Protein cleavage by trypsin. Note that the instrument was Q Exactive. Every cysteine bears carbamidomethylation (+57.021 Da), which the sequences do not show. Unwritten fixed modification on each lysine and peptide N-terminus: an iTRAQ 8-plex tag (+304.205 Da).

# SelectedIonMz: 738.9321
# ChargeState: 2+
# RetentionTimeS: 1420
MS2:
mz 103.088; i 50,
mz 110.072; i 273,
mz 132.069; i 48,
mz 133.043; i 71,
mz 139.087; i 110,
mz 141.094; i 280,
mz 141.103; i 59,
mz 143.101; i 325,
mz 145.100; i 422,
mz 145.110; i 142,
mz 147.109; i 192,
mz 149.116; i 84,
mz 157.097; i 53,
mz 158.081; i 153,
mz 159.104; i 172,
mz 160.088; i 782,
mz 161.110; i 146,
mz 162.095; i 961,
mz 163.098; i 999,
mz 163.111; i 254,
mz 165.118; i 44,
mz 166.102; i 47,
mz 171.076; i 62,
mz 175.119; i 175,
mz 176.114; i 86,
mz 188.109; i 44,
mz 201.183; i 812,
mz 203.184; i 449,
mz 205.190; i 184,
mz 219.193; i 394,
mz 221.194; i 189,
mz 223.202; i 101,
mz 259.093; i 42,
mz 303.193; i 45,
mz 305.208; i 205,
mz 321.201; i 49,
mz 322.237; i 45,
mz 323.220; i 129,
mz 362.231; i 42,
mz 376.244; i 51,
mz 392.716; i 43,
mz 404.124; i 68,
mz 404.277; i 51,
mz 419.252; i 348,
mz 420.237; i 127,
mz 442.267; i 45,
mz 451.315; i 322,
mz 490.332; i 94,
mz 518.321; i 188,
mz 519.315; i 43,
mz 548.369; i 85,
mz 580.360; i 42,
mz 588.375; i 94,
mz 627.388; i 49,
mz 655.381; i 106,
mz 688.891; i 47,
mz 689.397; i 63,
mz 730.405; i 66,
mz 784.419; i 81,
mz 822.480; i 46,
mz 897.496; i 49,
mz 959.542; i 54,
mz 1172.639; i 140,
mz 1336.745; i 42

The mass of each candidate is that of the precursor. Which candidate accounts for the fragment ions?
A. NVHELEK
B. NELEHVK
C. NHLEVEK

A - NVHELEK.

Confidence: 0.99
Fragment ions: 451.315: y1, 580.360: y2, 822.480: y4, 959.542: y5, 419.252: b1, 518.321: b2, 655.381: b3, 784.419: b4, 392.716: b4 2+, 897.496: b5, 490.332: a2, 627.388: a3, 110.072: Imm-H, 305.208: whole tag